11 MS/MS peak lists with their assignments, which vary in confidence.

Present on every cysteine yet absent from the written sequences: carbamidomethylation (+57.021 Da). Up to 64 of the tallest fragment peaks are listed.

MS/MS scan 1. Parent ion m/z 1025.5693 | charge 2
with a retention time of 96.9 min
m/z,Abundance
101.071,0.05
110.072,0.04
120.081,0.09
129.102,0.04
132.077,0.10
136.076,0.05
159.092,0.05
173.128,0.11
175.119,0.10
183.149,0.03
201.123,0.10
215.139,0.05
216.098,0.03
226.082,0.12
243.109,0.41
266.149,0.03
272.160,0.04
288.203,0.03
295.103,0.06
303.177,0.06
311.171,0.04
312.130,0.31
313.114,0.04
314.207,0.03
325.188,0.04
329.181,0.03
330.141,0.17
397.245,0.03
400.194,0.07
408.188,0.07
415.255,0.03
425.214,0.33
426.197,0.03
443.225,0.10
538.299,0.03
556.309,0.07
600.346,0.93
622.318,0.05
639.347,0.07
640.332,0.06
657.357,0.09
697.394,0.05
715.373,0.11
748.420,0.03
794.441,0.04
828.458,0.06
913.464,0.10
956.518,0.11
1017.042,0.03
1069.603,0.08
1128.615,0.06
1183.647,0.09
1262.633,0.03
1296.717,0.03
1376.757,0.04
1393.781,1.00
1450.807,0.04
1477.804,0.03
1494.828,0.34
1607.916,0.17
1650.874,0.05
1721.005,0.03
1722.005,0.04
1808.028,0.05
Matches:
- NQSLLTPLNLQIDPSIQR 99%
Explained intensity: 83%
Residues the ladder does not order: N1-Q2, P14-I16
Annotation:
Q immonium 101.071
internal-SL-CO 173.128
y1 175.119
internal-SL 201.123
internal-LT 215.139
internal-QS 216.098
b2-NH3 226.082
b2 243.109
y2 303.177
internal-QSL-H2O 311.171
b3-H2O 312.130
b3-NH3 313.114
internal-SLL 314.207
internal-PLN 325.188
internal-QSL 329.181
b3 330.141
internal-SLLT 415.255
b4-H2O 425.214
b4-NH3 426.197
b4 443.225
b5-H2O 538.299
b5 556.309
y5 600.346
b6-H2O 639.347
b6-NH3 640.332
b6 657.357
y12(2+) 697.394
y6 715.373
y7 828.458
y8 956.518
y9 1069.603
y10 1183.647
y11 1296.717
y12-NH3 1376.757
y12 1393.781
y13-NH3 1477.804
y13 1494.828
y14 1607.916
y15 1721.005
y15 13C 1722.005
y16 1808.028

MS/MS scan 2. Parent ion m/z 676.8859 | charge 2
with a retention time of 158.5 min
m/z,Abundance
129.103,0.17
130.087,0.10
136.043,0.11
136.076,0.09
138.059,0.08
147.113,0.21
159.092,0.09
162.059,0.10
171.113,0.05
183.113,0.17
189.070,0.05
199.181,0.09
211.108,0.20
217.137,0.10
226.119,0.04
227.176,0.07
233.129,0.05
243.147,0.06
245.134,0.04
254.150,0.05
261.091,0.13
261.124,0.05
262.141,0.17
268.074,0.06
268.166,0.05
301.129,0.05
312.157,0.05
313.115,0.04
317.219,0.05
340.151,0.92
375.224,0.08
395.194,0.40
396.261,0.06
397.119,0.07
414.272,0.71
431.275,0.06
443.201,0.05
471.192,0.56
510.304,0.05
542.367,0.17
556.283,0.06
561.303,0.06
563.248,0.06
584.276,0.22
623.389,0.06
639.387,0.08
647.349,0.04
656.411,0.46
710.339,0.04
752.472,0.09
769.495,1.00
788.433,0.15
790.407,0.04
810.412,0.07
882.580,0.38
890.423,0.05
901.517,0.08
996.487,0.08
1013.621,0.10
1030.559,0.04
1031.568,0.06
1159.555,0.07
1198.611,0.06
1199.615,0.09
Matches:
- [Gln->pyro-Glu]-QVEMILNKPGLK 99%
Explained intensity: 69%
Residues the ladder does not order: Q1-V2, G10-L11
Annotation:
y1-H2O 129.103
y1-NH3 130.087
y1 147.113
internal-GL 171.113
a2 183.113
internal-IL-CO 199.181
b2 211.108
internal-MI-CO 217.137
internal-IL 227.176
internal-NK 243.147
internal-MI 245.134
internal-EM 261.091
internal-PGL 268.166
a3 312.157
y3 317.219
b3 340.151
y4-H2O 396.261
y4 414.272
b4 471.192
y5 542.367
a5 556.283
b5 584.276
y6-NH3 639.387
y6 656.411
y7-NH3 752.472
y7 769.495
y8 882.580
y9 1013.621

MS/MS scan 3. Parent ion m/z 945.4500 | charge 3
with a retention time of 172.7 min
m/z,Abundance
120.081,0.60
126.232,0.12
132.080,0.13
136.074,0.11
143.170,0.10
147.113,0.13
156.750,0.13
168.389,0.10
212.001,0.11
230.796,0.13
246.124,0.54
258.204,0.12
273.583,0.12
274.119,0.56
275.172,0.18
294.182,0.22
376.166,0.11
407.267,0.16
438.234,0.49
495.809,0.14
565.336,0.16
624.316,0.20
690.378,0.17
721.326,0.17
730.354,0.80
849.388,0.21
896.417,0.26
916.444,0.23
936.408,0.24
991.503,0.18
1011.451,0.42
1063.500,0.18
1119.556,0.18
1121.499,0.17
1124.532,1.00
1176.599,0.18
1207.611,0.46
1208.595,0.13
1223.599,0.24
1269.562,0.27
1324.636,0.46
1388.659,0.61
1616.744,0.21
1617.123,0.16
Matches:
- QQLFTDGRSWGSFTVLDNSAWYQK 90%
Explained intensity: 35%
Residues the ladder does not order: Q1-F13, N18-A20
Annotation:
F immonium 120.081
Y immonium 136.074
y1 147.113
y2 275.172
y3 438.234
y4 624.316
y7 896.417
y8 1011.451
y9 1124.532
y10 1223.599
y11 1324.636

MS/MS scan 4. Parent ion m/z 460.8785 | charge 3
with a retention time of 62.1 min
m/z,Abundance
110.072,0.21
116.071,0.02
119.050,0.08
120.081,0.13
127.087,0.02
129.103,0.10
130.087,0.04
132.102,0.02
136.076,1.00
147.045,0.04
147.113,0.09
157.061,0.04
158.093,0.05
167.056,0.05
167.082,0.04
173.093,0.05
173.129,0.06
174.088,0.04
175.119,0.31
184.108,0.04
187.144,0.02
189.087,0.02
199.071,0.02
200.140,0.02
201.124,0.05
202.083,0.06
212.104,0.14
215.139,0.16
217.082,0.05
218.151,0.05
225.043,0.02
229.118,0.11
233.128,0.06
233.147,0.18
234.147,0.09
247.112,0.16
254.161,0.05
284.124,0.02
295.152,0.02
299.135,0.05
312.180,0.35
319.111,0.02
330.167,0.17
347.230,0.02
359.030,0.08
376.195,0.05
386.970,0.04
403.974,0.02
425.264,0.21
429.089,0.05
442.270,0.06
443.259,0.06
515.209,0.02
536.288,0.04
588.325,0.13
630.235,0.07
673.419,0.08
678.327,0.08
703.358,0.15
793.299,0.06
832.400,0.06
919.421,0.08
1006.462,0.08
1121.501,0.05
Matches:
- YPNSSEDYIHR 99%
Explained intensity: 56%
Residues the ladder does not order: Y1-N3
Annotation:
H immonium 110.072
Y immonium 136.076
y1-NH3 158.093
internal-NS-CO 174.088
y1 175.119
internal-PN-CO 184.108
internal-SE-CO 189.087
internal-SE-H2O 199.071
internal-NS 202.083
internal-PN 212.104
internal-SE 217.082
a2 233.128
y2-NH3 295.152
internal-PNS 299.135
y2 312.180
y3 425.264
internal-PNSSE 515.209
y4 588.325
internal-PNSSED 630.235
y5 703.358
b7 793.299
y6 832.400
y7 919.421
y8 1006.462

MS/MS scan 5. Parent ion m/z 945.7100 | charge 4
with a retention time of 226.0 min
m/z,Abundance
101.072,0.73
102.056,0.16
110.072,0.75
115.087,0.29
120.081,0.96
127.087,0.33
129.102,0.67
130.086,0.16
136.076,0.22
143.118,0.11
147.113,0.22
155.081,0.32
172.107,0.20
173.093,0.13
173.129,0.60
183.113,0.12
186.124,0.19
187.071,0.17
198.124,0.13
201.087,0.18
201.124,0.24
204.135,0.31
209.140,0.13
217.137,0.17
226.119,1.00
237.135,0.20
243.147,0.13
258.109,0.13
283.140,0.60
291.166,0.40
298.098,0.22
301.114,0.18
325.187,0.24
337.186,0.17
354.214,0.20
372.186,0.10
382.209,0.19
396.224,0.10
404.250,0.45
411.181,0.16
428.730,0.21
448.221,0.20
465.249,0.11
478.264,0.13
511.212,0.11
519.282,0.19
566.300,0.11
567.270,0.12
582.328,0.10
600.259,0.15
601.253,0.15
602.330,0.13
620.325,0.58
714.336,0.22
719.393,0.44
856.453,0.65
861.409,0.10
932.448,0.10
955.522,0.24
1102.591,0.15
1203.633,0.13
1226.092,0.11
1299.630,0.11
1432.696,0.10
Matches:
- SLGPQVAEGENVFGVCHIFASFNDTFVHVTDLSGK via the M+1 peak 85%
- SLGPQVAEGEN[Deamidated]VFGVCHIFASFNDTFVHVTDLSGK 5%
Explained intensity: 83%
Residues the ladder does not order: S1-L2, G3-V6, A7-V12, G14-F22, N23-D24
Annotation, taking the likeliest candidate:
Q immonium 101.072
E immonium 102.056
H immonium 110.072
F immonium 120.081
internal-GP-CO 127.087
y1-H2O 129.102
y1-NH3 130.086
y1 147.113
internal-GP 155.081
internal-AE-CO 173.093
a2 173.129
b2-H2O 183.113
y2-H2O 186.124
internal-EG 187.071
internal-PQ-CO 198.124
internal-AE 201.087
b2 201.124
y2 204.135
internal-VH-CO 209.140
internal-PQ 226.119
internal-VH 237.135
internal-AEG 258.109
internal-GPQ 283.140
y3 291.166
internal-CH 298.098
internal-GEN 301.114
internal-PQV 325.187
b4-H2O 337.186
internal-GPQV 382.209
internal-LGPQ 396.224
y4 404.250
internal-CHI 411.181
y8(2+) 428.730
b5-H2O 465.249
y9(2+) 478.264
y5 519.282
b6 582.328
y6 620.325
y7 719.393
y8 856.453
y9 955.522
y10 1102.591
y11 1203.633
y22(2+) 1226.092
y23(2+) 1299.630
y13 1432.696

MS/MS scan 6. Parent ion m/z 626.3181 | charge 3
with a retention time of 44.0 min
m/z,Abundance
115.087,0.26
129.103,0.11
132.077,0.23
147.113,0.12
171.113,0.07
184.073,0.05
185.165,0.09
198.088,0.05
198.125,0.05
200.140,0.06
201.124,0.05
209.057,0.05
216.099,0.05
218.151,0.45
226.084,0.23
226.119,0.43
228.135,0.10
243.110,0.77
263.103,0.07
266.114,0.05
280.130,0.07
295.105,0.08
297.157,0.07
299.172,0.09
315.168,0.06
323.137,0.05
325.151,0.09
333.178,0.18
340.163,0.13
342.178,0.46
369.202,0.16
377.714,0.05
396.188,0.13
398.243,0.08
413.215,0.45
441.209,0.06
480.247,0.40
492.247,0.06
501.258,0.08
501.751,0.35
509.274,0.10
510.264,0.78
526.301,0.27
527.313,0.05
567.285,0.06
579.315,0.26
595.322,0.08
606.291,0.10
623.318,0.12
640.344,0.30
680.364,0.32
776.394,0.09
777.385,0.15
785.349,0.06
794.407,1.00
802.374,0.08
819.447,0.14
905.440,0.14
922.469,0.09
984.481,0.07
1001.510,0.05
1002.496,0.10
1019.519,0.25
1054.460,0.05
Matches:
- AKN[Deamidated]QVAMNPQNTVFDAK 75%
- AKNQ[Deamidated]VAMNPQNTVFDAK 15%
- AKNQVAMNPQNTVFDAK via the M+1 peak 5%
Annotation, taking the likeliest candidate:
y1-H2O 129.103
y1 147.113
internal-VA 171.113
internal-NT-H2O 198.088
internal-PQ-CO 198.125
b2 200.140
y2-NH3 201.124
internal-NT 216.099
y2 218.151
internal-PQ 226.119
internal-QV 228.135
internal-QN 243.110
internal-FD 263.103
b3-H2O 297.157
internal-QVA 299.172
b3 315.168
y3 333.178
internal-NPQ 340.163
internal-PQNT 441.209
y4 480.247
y9-H2O(2+) 501.258
y9-NH3(2+) 501.751
y9(2+) 510.264
y10(2+) 567.285
y5 579.315
b6-H2O 595.322
y6 680.364
y7-H2O 776.394
y7-NH3 777.385
y7 794.407
y8-NH3 905.440
y8 922.469
y9-H2O 1001.510
y9-NH3 1002.496
y9 1019.519

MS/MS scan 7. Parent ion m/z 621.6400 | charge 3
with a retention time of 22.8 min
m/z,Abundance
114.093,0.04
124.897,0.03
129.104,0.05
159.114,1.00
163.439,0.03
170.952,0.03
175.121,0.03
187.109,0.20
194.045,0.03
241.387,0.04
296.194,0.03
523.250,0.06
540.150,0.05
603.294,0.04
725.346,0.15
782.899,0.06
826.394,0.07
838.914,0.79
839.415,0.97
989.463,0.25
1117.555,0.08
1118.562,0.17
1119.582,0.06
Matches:
- SVGGGSSTIKYTTTSSSSR 90%
Explained intensity: 85%
Residues the ladder does not order: S1-V2, G3-I9
Annotation:
a2 159.114
y1 175.121
b2 187.109
y5 523.250
y7 725.346
y8 826.394
y17(2+) 838.914
y17(2+) 13C 839.415
y9 989.463
y10 1117.555

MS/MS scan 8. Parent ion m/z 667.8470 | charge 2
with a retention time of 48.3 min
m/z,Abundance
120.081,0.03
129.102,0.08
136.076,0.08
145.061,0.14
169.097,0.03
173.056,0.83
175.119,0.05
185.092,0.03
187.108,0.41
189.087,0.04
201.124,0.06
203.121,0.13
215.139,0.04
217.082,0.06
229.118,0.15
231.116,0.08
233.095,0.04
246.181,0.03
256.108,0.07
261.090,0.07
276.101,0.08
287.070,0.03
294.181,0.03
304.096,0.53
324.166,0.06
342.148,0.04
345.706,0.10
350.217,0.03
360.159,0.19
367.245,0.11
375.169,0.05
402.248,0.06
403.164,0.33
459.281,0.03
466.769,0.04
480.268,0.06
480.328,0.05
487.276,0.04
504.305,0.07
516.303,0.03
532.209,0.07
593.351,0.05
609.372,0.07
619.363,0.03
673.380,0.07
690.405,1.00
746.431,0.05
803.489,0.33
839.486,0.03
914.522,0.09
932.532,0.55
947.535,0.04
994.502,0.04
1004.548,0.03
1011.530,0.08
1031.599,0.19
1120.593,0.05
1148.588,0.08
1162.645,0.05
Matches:
- [Carbamyl]-EMVELPLRHPA 99%
Explained intensity: 86%
Residues the ladder does not order: P10-A11
Annotation:
a1 145.061
y2-H2O 169.097
b1 173.056
y2 187.108
internal-VE-CO 201.124
internal-MV-CO 203.121
internal-VE 229.118
internal-MV 231.116
a2 276.101
b2 304.096
y3 324.166
internal-MVE-H2O 342.148
y6(2+) 345.706
internal-MVE 360.159
internal-PLR 367.245
a3 375.169
y7(2+) 402.248
b3 403.164
y8(2+) 466.769
y4 480.268
internal-LPLR 480.328
internal-PLRH 504.305
y9(2+) 516.303
b4 532.209
y5 593.351
y6-NH3 673.380
y6 690.405
y7 803.489
y8-H2O 914.522
y8 932.532
b8-NH3 994.502
b8 1011.530
y9 1031.599
a9 1120.593
b9 1148.588
y10 1162.645

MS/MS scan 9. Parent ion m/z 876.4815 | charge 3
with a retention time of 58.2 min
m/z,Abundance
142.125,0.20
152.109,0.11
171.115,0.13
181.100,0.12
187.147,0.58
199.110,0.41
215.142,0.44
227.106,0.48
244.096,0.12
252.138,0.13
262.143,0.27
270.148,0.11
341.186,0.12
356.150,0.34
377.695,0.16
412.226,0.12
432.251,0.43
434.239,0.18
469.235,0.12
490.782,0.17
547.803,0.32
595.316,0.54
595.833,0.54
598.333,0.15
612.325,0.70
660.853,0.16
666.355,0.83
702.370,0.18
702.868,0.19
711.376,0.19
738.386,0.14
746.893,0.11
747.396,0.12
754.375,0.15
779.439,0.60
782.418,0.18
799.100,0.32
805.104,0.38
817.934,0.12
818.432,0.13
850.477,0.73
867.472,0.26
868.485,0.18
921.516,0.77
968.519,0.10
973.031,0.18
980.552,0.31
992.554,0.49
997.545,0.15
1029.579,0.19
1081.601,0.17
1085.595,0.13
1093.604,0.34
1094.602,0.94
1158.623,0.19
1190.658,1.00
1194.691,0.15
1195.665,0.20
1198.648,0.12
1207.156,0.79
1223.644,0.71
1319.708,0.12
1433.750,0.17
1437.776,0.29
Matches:
- QISGLN[Deamidated]VLRVINEPTAAALAYGLDK 35%
- QISGLNVLRVINEPTAAALAYGLDK via the M+1 peak 30%
- Q[Deamidated]ISGLNVLRVINEPTAAALAYGLDK 25%
Annotation, taking the likeliest candidate:
internal-PTA-H2O 252.138
y2 262.143
internal-PTA 270.148
internal-PTAA 341.186
internal-PTAAA 412.226
y4 432.251
y5 595.316
y12(2+) 595.833
y6 666.355
y7 779.439
y8 850.477
y9 921.516
y10 992.554
y11 1093.604
y12 1190.658
y13 1319.708
y14 1433.750

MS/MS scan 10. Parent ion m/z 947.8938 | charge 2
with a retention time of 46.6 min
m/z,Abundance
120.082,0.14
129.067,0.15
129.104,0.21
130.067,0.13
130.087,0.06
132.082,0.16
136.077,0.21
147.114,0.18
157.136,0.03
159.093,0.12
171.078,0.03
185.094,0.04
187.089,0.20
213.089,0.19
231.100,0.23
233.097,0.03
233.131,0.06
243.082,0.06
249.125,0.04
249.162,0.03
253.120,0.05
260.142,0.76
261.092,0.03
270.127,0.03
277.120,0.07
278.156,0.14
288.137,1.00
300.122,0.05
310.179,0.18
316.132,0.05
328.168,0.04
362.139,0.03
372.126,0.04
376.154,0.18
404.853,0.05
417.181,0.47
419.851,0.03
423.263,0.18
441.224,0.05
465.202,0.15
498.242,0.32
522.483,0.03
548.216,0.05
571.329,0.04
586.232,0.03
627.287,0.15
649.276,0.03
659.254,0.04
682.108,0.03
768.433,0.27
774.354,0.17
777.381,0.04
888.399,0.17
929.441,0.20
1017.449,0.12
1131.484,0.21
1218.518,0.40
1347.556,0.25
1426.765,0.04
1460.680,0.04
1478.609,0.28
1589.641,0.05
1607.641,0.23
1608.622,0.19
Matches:
- TWEMESNENFEGYMK 99%
Explained intensity: 66%
Residues the ladder does not order: T1-W2
Annotation:
F immonium 120.082
y1-H2O 129.104
y1-NH3 130.087
Y immonium 136.077
y1 147.114
W immonium 159.093
internal-EM-CO 233.097
internal-EM-H2O 243.082
internal-FE-CO 249.125
a2 260.142
internal-EM 261.092
b2-H2O 270.127
internal-FE 277.120
y2 278.156
b2 288.137
internal-WE 316.132
b3 417.181
y3 441.224
y4 498.242
b4 548.216
y5 627.287
b5-H2O 659.254
y6 774.354
y7 888.399
y8 1017.449
y9 1131.484
y10 1218.518
y11 1347.556
y12 1478.609
y13-H2O 1589.641
y13 1607.641

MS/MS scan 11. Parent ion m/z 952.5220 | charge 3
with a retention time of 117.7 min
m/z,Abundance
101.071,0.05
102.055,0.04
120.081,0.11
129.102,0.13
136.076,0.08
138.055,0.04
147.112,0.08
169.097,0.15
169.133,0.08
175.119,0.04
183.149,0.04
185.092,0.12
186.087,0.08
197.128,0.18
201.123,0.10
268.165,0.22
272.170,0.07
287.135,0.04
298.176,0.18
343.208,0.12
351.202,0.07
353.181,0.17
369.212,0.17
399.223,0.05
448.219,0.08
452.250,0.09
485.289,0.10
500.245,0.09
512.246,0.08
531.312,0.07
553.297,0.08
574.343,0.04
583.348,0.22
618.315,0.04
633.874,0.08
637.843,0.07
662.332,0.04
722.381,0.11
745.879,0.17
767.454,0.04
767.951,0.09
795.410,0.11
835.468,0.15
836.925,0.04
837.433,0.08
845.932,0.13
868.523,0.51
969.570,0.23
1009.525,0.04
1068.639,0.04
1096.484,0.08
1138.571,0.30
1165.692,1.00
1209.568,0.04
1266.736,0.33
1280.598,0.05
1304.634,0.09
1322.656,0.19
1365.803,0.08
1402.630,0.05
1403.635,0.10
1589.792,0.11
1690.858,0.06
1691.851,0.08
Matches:
- PEREPILSSEPSPAVTPVTPTTLIAPR 99%
Explained intensity: 80%
Residues the ladder does not order: P1-E4, P5-I6, P13-A14, P20-I24
Annotation:
E immonium 102.055
internal-PA 169.097
internal-PV-CO 169.133
y1 175.119
internal-PS 185.092
internal-PV 197.128
internal-LS 201.123
internal-PAV 268.165
y2 272.170
internal-VTP 298.176
y3 343.208
b6-NH3(2+) 353.181
internal-PAVT 369.212
internal-TPVT 399.223
internal-PSPAV 452.250
y9(2+) 485.289
b4 512.246
internal-PSPAVT 553.297
y11-H2O(2+) 574.343
y11(2+) 583.348
b11(2+) 618.315
y12(2+) 633.874
b6 722.381
b14(2+) 745.879
y15(2+) 767.454
b15(2+) 795.410
b7 835.468
b16-H2O(2+) 836.925
b16-H2O(2+) 13C 837.433
b16(2+) 845.932
y8 868.523
y9 969.570
b9 1009.525
y10 1068.639
b10 1138.571
y11 1165.692
y12 1266.736
b12-H2O 1304.634
b12 1322.656
y13 1365.803
b16 1690.858
b16 13C 1691.851

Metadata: Sample organism: Homo sapiens. Ion dissociation was performed by HCD.